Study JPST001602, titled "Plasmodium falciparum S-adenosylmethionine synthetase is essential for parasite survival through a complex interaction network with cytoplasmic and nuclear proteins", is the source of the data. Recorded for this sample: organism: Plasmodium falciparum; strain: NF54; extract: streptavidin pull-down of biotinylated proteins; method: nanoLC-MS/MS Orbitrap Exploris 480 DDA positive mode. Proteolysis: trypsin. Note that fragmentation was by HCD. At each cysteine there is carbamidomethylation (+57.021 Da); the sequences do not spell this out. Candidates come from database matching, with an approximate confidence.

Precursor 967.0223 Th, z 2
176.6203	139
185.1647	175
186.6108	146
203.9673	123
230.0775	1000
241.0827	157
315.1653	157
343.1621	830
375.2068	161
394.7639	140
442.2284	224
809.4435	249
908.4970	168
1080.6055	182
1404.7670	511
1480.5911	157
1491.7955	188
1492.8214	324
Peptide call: DNIVSPGGITAVGLYSLEK [90%]
Modifications: none | Chemical formula: C86H141N21O29 | Mass error: +5.0 ppm | Share of listed intensity explained: 70% | Cleavages seen: 7 of 18 | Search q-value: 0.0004 | Observed mass: 1932.030 Da
Interpreted peaks: y7 at 809.44, y8 at 908.50, y10 at 1080.61, y14 at 1404.77, y15 at 1491.80, b2 at 230.08, b3 at 343.16, b4 at 442.23, a3 at 315.17